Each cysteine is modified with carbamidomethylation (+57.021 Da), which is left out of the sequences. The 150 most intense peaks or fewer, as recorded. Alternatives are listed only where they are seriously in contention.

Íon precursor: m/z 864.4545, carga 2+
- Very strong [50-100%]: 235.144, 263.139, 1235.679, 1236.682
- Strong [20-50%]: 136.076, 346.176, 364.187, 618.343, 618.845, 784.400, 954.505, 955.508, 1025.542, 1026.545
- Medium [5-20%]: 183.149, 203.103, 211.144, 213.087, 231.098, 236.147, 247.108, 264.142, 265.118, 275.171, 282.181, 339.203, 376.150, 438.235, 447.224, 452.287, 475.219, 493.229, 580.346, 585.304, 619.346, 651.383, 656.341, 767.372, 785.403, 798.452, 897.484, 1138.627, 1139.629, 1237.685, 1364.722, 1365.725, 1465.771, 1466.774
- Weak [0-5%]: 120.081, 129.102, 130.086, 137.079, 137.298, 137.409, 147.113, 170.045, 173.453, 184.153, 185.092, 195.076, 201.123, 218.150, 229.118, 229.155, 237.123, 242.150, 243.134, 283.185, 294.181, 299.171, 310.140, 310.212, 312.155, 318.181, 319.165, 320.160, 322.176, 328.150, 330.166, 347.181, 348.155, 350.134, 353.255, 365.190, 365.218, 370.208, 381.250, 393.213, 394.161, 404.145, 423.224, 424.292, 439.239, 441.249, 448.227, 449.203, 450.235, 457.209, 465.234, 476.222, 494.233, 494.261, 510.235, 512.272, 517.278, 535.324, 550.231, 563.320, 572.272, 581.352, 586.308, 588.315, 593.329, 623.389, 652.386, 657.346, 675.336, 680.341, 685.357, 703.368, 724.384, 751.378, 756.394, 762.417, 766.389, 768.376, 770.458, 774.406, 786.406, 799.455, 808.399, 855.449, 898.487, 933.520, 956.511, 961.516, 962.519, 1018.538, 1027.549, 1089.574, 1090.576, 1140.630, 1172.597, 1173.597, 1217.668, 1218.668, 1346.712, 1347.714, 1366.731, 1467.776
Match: VYTEPLAGIQAFYGAK (confident)
Mass error: +0.8 ppm
Share of listed intensity explained: 88%
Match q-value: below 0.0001
Protein match: Adenylate kinase (adk, A0AA86AKX4)
Residues: 148-163
Organism: Sulfurospirillum multivorans
Assigned peaks: imm. F (120.081), y1-H2O (129.102), y1-NH3 (130.086), imm. Y (136.076), imm. Y 13C (137.079), y1 (147.113), internal PL-CO (183.149), internal PL-CO 13C (184.153), y2-NH3 (201.123), internal TE-CO (203.103), internal PL (211.144), internal TE-H2O (213.087), y2 (218.150), internal TE (231.098), a2 (235.144), a2 13C (236.147), internal YT-CO (237.123), internal IQ (242.150), internal YT-H2O (247.108), b2 (263.139), b2 13C (264.142), internal YT (265.118), y3 (275.171), internal PLA (282.181), internal PLA 13C (283.185), internal GIQ (299.171), internal TEP-H2O (310.140), internal TEP (328.150), internal PLAG (339.203), b3-H2O (346.176), b3-H2O 13C (347.181), b3 (364.187), b3 13C (365.190), internal AGIQ (370.208), internal YTE-H2O (376.150), internal YTE (394.161), y4 (438.235), y4 13C (439.239), internal PLAGI (452.287), a4 (465.234), b4-H2O (475.219), b4-H2O 13C (476.222), b4 (493.229), b4 13C (494.233), internal QAFY (510.235), b5-H2O (572.272), internal PLAGIQ (580.346), internal PLAGIQ 13C (581.352), y5 (585.304), y5 13C (586.308), y12++ (618.343), y12++ 13C (618.845), y12++ 13C2 (619.346), y6 (656.341), y6 13C (657.346), b6-H2O (685.357), b6 (703.368), y14-H2O++ (724.384), b7-H2O (756.394), y7-NH3 (767.372), y7-NH3 13C (768.376), b7 (774.406), y7 (784.400), y7 13C (785.403), y7 13C2 (786.406), precursor-H2O++ (855.449), y8 (897.484), y8 13C (898.487), y9 (954.505), y9 13C (955.508), y9 13C2 (956.511), y10 (1025.542), y10 13C (1026.545), y10 13C2 (1027.549), y11 (1138.627), y11 13C (1139.629), y11 13C2 (1140.630), y12 (1235.679), y12 13C (1236.682), y12 13C2 (1237.685), y13-H2O (1346.712), y13-H2O 13C (1347.714), y13 (1364.722), y13 13C (1365.725), y13 13C2 (1366.731), y14 (1465.771), y14 13C (1466.774), y14 13C2 (1467.776)

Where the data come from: The study covers Sulfurospirillum multivorans and Sulfurospirillum cavolei NBRC 109482. Recorded for this sample: material: cells; extract: crude extract, short SDS gel cleanup. The digesting enzyme was trypsin. MS2 spectra: HCD, acquired on Orbitrap Fusion.